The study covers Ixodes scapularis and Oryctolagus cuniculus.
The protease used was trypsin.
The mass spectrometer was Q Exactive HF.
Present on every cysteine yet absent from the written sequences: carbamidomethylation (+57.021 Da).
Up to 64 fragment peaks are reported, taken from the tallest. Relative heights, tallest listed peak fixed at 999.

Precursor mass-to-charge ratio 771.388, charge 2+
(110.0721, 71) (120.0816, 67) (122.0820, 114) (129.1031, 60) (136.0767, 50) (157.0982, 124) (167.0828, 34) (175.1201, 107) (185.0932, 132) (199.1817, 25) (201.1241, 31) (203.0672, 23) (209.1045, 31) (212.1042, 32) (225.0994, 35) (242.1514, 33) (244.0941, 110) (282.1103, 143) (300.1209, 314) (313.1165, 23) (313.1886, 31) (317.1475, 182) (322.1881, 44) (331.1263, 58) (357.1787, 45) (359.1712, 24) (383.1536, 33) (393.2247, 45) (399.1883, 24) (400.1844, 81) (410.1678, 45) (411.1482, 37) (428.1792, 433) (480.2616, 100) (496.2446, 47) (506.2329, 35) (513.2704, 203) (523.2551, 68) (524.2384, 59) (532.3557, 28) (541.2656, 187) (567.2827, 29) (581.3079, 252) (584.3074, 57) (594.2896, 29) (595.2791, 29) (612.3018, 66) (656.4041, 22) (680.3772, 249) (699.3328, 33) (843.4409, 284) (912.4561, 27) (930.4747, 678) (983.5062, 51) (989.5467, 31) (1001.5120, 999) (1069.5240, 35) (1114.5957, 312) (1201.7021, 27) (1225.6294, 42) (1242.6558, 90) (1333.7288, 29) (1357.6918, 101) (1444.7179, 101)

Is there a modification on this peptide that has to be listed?
None.

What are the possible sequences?
PSDQLASYVTSAFR
Estimated probability: 99%
Other contenders: none

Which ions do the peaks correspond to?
{"175.12": "y1", "322.19": "y2", "393.22": "y3", "480.26": "y4", "581.31": "y5", "680.38": "y6", "843.44": "y7", "930.47": "y8", "1001.51": "y9", "1114.60": "y10", "1242.66": "y11", "1357.69": "y12", "1444.72": "y13", "185.09": "b2", "300.12": "b3", "428.18": "b4", "541.27": "b5", "612.30": "b6", "699.33": "b7", "912.46": "y8-H2O", "983.51": "y9-H2O", "1225.63": "y11-NH3", "167.08": "b2-H2O", "282.11": "b3-H2O", "410.17": "b4-H2O", "523.26": "b5-H2O", "524.24": "b5-NH3", "594.29": "b6-H2O", "595.28": "b6-NH3", "157.10": "a2", "400.18": "a4", "513.27": "a5", "584.31": "a6", "201.12": "int. VT", "203.07": "int. SD", "242.15": "int. QL", "244.09": "int. DQ", "313.12": "int. SDQ-H2O", "313.19": "int. QLA", "331.13": "int. SDQ", "357.18": "int. DQL", "120.08": "F immonium", "136.08": "Y immonium"}

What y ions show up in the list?
y1, y2, y3, y4, y5, y6, y7, y8, y9, y10, y11, y12 and y13.

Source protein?
Putative vitellogenin-2 (A0A4D5RGL4, Ixodes scapularis), residues 606 to 619 (other genes whose proteins hold it: 2).